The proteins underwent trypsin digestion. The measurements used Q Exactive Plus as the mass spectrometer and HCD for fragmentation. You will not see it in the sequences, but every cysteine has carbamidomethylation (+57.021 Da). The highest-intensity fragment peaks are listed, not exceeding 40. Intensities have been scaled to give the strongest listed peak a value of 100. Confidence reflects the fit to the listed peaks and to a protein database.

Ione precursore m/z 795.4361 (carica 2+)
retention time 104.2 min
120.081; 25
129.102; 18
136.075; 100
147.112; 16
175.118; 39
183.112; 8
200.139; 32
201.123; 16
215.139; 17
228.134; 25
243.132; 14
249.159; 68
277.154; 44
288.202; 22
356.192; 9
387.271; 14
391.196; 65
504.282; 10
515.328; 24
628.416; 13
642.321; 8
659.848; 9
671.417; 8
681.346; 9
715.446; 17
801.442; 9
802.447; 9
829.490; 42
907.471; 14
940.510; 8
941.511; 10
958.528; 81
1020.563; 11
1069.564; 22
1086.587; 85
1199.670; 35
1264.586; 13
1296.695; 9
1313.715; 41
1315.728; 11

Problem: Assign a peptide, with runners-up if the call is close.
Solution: {"YLNLQENSIQVIR": 0.99}

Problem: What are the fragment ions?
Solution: Y immonium 136.08, y1 175.12, internal SI-18 183.11, internal LN-28 200.14, internal SI 201.12, internal LN 228.13, a2 249.16, b2 277.15, y2 288.20, internal NLQ 356.19, y3 387.27, b3 391.20, b4 504.28, y4 515.33, y5 628.42, y6 715.45, y7 829.49, y8-18 940.51, y8-17 941.51, y8 958.53, y9-17 1069.56, y9 1086.59, y10 1199.67, y11-17 1296.70, y11 1313.72